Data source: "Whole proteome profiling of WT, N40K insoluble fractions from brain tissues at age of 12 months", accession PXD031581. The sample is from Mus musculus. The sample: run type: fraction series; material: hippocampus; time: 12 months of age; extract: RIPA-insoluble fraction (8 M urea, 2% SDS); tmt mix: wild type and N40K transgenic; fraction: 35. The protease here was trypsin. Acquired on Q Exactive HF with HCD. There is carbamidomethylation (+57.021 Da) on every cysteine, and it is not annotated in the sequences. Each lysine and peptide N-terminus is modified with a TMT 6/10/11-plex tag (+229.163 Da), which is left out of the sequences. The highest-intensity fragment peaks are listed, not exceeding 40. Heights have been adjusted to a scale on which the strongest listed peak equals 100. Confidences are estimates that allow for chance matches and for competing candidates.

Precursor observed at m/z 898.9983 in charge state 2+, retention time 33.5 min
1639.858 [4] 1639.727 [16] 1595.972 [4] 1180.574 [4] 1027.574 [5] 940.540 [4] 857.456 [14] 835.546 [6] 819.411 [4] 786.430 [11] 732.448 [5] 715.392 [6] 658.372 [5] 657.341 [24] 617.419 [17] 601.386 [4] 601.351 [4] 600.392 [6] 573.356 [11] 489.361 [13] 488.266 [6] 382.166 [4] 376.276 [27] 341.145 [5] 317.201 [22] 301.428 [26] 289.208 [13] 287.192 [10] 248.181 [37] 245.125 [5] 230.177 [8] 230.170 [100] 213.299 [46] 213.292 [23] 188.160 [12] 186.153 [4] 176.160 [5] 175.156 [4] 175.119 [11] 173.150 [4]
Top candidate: SPENISHADQLK (prob. 99%)
Modified residues: only the fixed ones
Molecular formula: C72[13C]8H131N19[15N]2O25
Intensity explained: 48%
Cleavages seen: 8 of 11
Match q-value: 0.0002
Organism: Mus musculus
Observed mass: 1795.982 Da
Residues whose order the peaks leave open: P2-N4, H7-A8
Interpreted peaks: 376.28 = y1, 489.36 = y2, 617.42 = y3, 732.45 = y4, 940.54 = y6, 1027.57 = y7, 317.20 = b1, 657.34 = b4, 857.46 = b6, 1180.57 = b9, 600.39 = y3-NH3, 289.21 = a1, 341.15 = internal PEN, 230.17 = intact tag